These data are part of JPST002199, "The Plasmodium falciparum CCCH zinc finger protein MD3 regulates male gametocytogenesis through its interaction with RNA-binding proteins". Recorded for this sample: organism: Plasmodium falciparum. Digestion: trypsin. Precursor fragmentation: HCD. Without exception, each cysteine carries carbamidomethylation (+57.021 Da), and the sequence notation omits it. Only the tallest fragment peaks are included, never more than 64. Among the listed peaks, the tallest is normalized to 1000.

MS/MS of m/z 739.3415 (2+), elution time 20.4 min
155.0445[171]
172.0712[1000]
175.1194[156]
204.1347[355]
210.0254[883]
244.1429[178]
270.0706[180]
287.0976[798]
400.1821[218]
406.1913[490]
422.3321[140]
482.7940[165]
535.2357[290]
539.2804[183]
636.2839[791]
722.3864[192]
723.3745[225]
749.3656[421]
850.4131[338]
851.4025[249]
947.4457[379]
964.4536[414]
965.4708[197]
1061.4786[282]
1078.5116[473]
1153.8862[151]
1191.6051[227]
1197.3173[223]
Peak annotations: 204.1347 [y2 +GK]; 406.1913 [y4 +SD]; 535.2357 [y5 +E]; 636.2839 [y6 +T]; 749.3656 [y7 +L]; 850.4131 [y8 +T]; 964.4536 [y9 +N]; 1078.5116 [y10 +N]; 172.0712 [b2 +NG]; 287.0976 [b3 +D]; 400.1821 [b4 +L]; 1061.4786 [y10-NH3]; 155.0445 [b2-NH3]; 270.0706 [b3-NH3]
Best hit: NGDLNNTLTESDGK
Certainty: very strong
PTMs: none
Formula: C58H96N18O27
Theoretical neutral mass: 1476.6692 Da
Precursor mass error: -0.5 ppm
Explained intensity: 64%
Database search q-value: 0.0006
Observed mass: 1476.668 Da
Stretches of unproven order: N1-G2, S11-D12, G13-K14